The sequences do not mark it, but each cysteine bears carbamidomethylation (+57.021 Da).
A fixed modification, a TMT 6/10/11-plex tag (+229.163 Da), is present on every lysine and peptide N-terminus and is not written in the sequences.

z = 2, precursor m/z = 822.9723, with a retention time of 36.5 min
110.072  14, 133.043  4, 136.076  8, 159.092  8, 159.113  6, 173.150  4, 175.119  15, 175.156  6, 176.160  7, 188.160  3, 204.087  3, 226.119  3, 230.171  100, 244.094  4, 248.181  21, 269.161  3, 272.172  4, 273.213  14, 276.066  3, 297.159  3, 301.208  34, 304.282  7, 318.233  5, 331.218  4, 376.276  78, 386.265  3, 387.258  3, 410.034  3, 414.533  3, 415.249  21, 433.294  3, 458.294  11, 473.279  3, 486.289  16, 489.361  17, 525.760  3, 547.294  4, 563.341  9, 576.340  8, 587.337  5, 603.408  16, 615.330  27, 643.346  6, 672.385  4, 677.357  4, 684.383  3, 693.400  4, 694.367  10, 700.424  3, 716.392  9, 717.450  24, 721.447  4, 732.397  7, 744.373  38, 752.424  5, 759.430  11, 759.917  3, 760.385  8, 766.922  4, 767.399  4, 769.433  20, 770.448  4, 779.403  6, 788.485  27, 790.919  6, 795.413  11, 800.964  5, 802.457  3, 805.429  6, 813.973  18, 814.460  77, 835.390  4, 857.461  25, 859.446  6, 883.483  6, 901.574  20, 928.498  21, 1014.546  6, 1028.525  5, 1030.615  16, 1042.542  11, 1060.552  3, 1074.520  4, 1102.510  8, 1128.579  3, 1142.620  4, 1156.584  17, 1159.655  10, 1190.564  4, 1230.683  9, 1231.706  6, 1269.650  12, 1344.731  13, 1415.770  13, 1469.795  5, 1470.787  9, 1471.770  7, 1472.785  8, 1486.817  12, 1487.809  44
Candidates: {"ANAEELANNLK": "99%"}
PTMs: only the fixed ones; Error: +3.2 ppm; Cleavages seen: 10 of 10; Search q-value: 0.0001; Taxon: Rattus norvegicus; Measured neutral mass: 1643.930 Da; Order taken from the database: none
Annotated peaks: 230.171 cleaved tag; 376.276 y1; 814.460 prec-NH3^2+; 744.373 b5; 301.208 b1; 788.485 y5; 615.330 b4; 857.461 b6; 717.450 y4; 415.249 b2; 928.498 b7; 901.574 y6; 813.973 prec-H2O^2+; 1156.584 b9; 489.361 y2; 486.289 b3; 603.408 y3; 1030.615 y7; 273.213 a1; 1344.731 y10; 1269.650 b10; 1042.542 b8; 458.294 a3; 1159.655 y8; 1230.683 y9; 1014.546 a8; 587.337 a4; 1142.620 y8-NH3; 700.424 y4-NH3; 387.258 a2

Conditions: Species sampled: Rattus norvegicus. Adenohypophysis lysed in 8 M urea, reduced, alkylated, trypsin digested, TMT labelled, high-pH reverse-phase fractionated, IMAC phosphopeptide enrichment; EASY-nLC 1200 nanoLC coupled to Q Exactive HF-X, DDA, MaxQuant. The sample: material: adenohypophysis; multiplexed conditions: negative control and GnRH (gonadorelin) treated. Peptides were produced with trypsin as the protease. These are HCD spectra.